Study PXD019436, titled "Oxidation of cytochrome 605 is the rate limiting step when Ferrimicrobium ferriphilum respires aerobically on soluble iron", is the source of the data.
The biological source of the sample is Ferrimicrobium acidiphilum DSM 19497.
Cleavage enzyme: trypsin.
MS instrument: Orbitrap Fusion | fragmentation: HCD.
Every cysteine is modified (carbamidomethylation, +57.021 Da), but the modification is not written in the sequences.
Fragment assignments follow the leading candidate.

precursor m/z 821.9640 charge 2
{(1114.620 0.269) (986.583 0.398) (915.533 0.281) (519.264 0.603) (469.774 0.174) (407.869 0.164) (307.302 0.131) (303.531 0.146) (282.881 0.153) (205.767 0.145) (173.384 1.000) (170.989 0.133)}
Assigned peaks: y5 519.264, y9 915.533, y10 986.583, y11 1114.620
Sequence: GISGTIQAGILLPMSGK (confidence 90%)
PTMs: none
Calculated mass: 1641.9124 Da
Bond coverage: 4 of 16
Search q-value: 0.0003
Source protein: Leucine-binding protein domain-containing protein (FEAC_21700, A0A0D8FSZ8)